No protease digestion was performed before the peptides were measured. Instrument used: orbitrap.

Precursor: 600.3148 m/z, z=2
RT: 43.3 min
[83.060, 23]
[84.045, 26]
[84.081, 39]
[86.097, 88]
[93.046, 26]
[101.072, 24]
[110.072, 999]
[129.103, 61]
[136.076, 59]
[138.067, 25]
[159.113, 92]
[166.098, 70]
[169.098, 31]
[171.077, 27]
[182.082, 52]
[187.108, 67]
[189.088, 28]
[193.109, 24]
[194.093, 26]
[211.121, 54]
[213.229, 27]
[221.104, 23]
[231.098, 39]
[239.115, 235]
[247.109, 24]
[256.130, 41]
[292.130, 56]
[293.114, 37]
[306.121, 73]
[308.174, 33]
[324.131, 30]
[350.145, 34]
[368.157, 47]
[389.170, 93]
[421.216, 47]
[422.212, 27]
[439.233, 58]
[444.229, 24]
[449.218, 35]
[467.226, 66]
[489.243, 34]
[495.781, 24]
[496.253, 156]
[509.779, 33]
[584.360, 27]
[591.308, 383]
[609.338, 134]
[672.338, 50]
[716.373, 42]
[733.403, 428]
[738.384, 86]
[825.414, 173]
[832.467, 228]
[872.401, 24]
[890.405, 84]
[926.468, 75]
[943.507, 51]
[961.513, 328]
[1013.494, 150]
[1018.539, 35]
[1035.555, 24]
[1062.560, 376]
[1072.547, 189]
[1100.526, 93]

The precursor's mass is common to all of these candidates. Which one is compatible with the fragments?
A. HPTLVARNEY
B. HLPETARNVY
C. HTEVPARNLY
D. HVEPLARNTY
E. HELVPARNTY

Pick C, HTEVPARNLY. Number of matched b and y ions: 4 for A, 4 for B, 10 for C, 4 for D and 4 for E.

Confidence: very high
Ion assignments: [(84.05, "E-H2O immonium"), (86.10, "L/I immonium"), (110.07, "H immonium"), (136.08, "Y immonium"), (169.10, "int(PA)"), (182.08, "y1"), (211.12, "a2"), (221.10, "b2-H2O"), (231.10, "int(TE)"), (239.12, "b2"), (350.15, "b3-H2O"), (368.16, "b3"), (444.23, "b8-H2O²⁺"), (449.22, "b4-H2O"), (467.23, "b4"), (509.78, "b9²⁺"), (591.31, "precursor-H2O²⁺"), (716.37, "y6-NH3"), (733.40, "y6"), (832.47, "y7"), (943.51, "y8-H2O"), (961.51, "y8"), (1018.54, "b9"), (1062.56, "y9")]
Further peaks fit a co-eluting peptide: VSSTSEIGTRY (2+, m/z 600.30): b2 187.11, y3 439.23, y4 496.25, y5 609.34, y6 738.38, y7 825.41, y9 1013.49, y10 1100.53